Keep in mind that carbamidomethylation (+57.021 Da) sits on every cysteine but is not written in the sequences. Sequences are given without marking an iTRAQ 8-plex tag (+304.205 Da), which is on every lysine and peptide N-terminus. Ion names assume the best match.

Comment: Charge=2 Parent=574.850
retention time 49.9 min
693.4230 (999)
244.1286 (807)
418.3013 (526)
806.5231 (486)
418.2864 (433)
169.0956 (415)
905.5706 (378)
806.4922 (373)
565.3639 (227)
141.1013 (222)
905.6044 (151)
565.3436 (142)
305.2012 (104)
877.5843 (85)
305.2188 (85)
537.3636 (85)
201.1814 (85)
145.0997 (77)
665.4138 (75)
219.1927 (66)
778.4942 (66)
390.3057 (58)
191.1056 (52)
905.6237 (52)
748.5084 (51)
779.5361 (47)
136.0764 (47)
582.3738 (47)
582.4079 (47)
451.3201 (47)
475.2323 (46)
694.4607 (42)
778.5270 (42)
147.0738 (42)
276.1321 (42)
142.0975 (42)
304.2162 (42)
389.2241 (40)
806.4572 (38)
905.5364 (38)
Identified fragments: [(147.0738, "y2"), (244.1286, "y3"), (418.3013, "b1"), (565.3639, "b2"), (693.4230, "b3"), (806.5231, "b4"), (905.5706, "b5"), (390.3057, "a1"), (537.3636, "a2"), (877.5843, "a5"), (141.1013, "internal PA-CO"), (169.0956, "internal PA"), (276.1321, "internal FQ")]
Assignment: IFQLVPAG [high]
Mods: only the fixed ones
Elemental formula: C48[13C]7H89N12[15N]O13
Monoisotopic mass: 1147.6908 Da
Matched intensity: 65%
Bonds covered: 6 of 7
Order not fixed by the main ion series: A7-G8

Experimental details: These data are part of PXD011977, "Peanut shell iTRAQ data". The sample comes from Arachis hypogaea. The protease here was trypsin. The mass spectrometer used for acquisition was TripleTOF 5600.